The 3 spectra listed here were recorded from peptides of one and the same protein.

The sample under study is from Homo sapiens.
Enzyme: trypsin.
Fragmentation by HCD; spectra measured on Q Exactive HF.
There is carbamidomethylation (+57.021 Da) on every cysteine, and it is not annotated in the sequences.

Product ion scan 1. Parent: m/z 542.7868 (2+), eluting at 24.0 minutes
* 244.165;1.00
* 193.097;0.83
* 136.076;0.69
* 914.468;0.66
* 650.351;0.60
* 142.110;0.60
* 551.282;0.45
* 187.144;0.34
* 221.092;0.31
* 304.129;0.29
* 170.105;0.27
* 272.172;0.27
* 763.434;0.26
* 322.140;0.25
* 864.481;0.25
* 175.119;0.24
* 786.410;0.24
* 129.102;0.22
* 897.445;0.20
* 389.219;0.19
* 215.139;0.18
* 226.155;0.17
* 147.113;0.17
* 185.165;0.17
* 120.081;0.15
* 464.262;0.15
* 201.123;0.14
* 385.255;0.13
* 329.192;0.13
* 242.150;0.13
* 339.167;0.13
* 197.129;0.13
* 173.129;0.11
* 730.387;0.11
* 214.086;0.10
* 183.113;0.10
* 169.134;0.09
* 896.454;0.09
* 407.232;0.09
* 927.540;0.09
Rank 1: GYTLVSGYPK - 0.99
What each peak is:
* 244.165;1.00 (y2)
* 193.097;0.83 (a2)
* 136.076;0.69 (imm. Y)
* 914.468;0.66 (unassigned)
* 650.351;0.60 (y6)
* 142.110;0.60 (unassigned)
* 551.282;0.45 (y5)
* 187.144;0.34 (int TL-CO)
* 221.092;0.31 (b2)
* 304.129;0.29 (b3-H2O)
* 170.105;0.27 (unassigned)
* 272.172;0.27 (unassigned)
* 763.434;0.26 (y7)
* 322.140;0.25 (b3)
* 864.481;0.25 (y8)
* 175.119;0.24 (unassigned)
* 786.410;0.24 (unassigned)
* 129.102;0.22 (y1-H2O)
* 897.445;0.20 (unassigned)
* 389.219;0.19 (y3-H2O)
* 215.139;0.18 (int TL)
* 226.155;0.17 (y2-H2O)
* 147.113;0.17 (y1)
* 185.165;0.17 (unassigned)
* 120.081;0.15 (unassigned)
* 464.262;0.15 (unassigned)
* 201.123;0.14 (unassigned)
* 385.255;0.13 (unassigned)
* 329.192;0.13 (unassigned)
* 242.150;0.13 (unassigned)
* 339.167;0.13 (unassigned)
* 197.129;0.13 (int TL-H2O)
* 173.129;0.11 (unassigned)
* 730.387;0.11 (unassigned)
* 214.086;0.10 (unassigned)
* 183.113;0.10 (unassigned)
* 169.134;0.09 (unassigned)
* 896.454;0.09 (unassigned)
* 407.232;0.09 (y3)
* 927.540;0.09 (unassigned)

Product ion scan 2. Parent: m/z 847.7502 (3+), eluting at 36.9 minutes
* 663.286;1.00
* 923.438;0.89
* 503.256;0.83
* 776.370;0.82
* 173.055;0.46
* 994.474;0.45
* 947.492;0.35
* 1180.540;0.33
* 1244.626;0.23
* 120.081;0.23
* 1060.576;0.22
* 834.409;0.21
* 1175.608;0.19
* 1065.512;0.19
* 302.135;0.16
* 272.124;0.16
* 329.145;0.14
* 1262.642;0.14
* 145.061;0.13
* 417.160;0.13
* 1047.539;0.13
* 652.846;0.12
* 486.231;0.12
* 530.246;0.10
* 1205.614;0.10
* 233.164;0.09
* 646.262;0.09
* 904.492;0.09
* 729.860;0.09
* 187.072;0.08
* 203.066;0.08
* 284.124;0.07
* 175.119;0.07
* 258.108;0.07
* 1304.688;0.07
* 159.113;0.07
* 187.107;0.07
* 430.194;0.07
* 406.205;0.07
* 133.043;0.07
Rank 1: [Carbamyl]-EVGTPHGIILDSVDAAFICPGSSR - 0.90
What each peak is:
* 663.286;1.00 (y6)
* 923.438;0.89 (y8)
* 503.256;0.83 (y5)
* 776.370;0.82 (y7)
* 173.055;0.46 (b1)
* 994.474;0.45 (y9)
* 947.492;0.35 (b9)
* 1180.540;0.33 (y11)
* 1244.626;0.23 (b12-H2O)
* 120.081;0.23 (imm. F)
* 1060.576;0.22 (b10)
* 834.409;0.21 (b8)
* 1175.608;0.19 (b11)
* 1065.512;0.19 (y10)
* 302.135;0.16 (int DSV)
* 272.124;0.16 (b2)
* 329.145;0.14 (b3)
* 1262.642;0.14 (b12)
* 145.061;0.13 (a1)
* 417.160;0.13 (int DSVD)
* 1047.539;0.13 (unassigned)
* 652.846;0.12 (unassigned)
* 486.231;0.12 (y5-NH3)
* 530.246;0.10 (unassigned)
* 1205.614;0.10 (unassigned)
* 233.164;0.09 (unassigned)
* 646.262;0.09 (y6-NH3)
* 904.492;0.09 (unassigned)
* 729.860;0.09 (b14-H2O++)
* 187.072;0.08 (int DA)
* 203.066;0.08 (int DS)
* 284.124;0.07 (int DSV-H2O)
* 175.119;0.07 (y1)
* 258.108;0.07 (int DAA)
* 1304.688;0.07 (unassigned)
* 159.113;0.07 (int SV-CO)
* 187.107;0.07 (int SV)
* 430.194;0.07 (b4)
* 406.205;0.07 (y4)
* 133.043;0.07 (imm. C(cam))

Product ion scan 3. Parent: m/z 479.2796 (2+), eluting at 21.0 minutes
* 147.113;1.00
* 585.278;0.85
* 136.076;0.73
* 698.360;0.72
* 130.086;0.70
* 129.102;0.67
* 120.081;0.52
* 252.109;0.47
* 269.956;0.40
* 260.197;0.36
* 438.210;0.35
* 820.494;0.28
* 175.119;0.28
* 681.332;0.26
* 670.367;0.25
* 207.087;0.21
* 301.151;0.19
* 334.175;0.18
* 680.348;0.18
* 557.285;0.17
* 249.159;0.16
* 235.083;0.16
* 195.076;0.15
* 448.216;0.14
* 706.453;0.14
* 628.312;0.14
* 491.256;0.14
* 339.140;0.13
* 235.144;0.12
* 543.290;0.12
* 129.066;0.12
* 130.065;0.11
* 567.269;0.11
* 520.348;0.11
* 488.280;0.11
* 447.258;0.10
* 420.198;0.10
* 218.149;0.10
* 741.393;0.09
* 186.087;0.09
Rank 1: HNSVFLIK - 0.99
What each peak is:
* 147.113;1.00 (y1)
* 585.278;0.85 (b5)
* 136.076;0.73 (unassigned)
* 698.360;0.72 (b6)
* 130.086;0.70 (y1-NH3)
* 129.102;0.67 (y1-H2O)
* 120.081;0.52 (imm. F)
* 252.109;0.47 (b2)
* 269.956;0.40 (unassigned)
* 260.197;0.36 (y2)
* 438.210;0.35 (b4)
* 820.494;0.28 (y7)
* 175.119;0.28 (unassigned)
* 681.332;0.26 (b6-NH3)
* 670.367;0.25 (a6)
* 207.087;0.21 (unassigned)
* 301.151;0.19 (int NSV)
* 334.175;0.18 (int SVF)
* 680.348;0.18 (b6-H2O)
* 557.285;0.17 (a5)
* 249.159;0.16 (unassigned)
* 235.083;0.16 (b2-NH3)
* 195.076;0.15 (unassigned)
* 448.216;0.14 (int NSVF)
* 706.453;0.14 (y6)
* 628.312;0.14 (unassigned)
* 491.256;0.14 (unassigned)
* 339.140;0.13 (b3)
* 235.144;0.12 (unassigned)
* 543.290;0.12 (unassigned)
* 129.066;0.12 (unassigned)
* 130.065;0.11 (unassigned)
* 567.269;0.11 (b5-H2O)
* 520.348;0.11 (y4)
* 488.280;0.11 (unassigned)
* 447.258;0.10 (int SVFL)
* 420.198;0.10 (b4-H2O)
* 218.149;0.10 (unassigned)
* 741.393;0.09 (unassigned)
* 186.087;0.09 (unassigned)

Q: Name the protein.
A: Hemopexin (HPX, P02790).

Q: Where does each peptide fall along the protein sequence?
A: HNSVFLIK (105-112), GYTLVSGYPK (334-343), EVGTPHGIILDSVDAAFICPGSSR (348-371).

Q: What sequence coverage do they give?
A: Residues covered: 42; residues in the protein: 462; coverage: 9%.